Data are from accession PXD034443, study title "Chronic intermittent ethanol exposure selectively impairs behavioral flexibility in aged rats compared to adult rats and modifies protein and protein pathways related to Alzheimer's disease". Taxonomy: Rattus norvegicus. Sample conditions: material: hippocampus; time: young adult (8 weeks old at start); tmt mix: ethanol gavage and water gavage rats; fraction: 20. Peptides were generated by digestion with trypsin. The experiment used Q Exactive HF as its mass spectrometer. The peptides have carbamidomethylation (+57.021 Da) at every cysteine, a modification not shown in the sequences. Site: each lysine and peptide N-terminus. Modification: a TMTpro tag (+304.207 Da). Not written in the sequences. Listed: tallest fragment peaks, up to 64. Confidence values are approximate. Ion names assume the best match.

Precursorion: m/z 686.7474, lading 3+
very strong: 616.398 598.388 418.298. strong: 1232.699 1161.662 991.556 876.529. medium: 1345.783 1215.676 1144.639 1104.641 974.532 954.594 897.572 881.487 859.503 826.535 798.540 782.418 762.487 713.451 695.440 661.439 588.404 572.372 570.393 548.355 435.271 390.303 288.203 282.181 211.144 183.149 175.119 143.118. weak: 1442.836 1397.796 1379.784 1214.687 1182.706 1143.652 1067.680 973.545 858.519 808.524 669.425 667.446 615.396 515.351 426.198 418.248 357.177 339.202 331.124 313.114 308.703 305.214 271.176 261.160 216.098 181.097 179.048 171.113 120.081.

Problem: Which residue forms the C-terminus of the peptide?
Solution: It is arginine (R).

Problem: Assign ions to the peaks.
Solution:
120.081  imm F
143.118  internal GL-CO
171.113  internal GL
175.119  y1
183.149  internal PI-CO
211.144  internal PI
216.098  internal NT
261.160  internal LF
271.176  y2-NH3
282.181  internal PIA
288.203  y2
305.214  whole tag
313.114  internal DNT-H2O
331.124  internal DNT
339.202  internal PIAG
357.177  internal AGLD
390.303  a1
418.248  y3-NH3
418.298  b1
435.271  y3
515.351  b2
548.355  y4
588.404  a3
598.388  b3-H2O
616.398  b3
661.439  y5
695.440  b4-H2O
713.451  b4
762.487  y6
798.540  a5
808.524  b5-H2O
826.535  b5
858.519  y7-H2O
859.503  y7-NH3
876.529  y7
897.572  b6
954.594  b7
973.545  y8-H2O
974.532  y8-NH3
991.556  y8
1067.680  b8
1104.641  y9
1143.652  y10-H2O
1144.639  y10-NH3
1161.662  y10
1182.706  b9
1214.687  y11-H2O
1215.676  y11-NH3
1232.699  y11
1345.783  y12
1379.784  b11-H2O
1397.796  b11
1442.836  y13

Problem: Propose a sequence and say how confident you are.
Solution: LPTPIAGLDNTILFLR
Probability: 0.99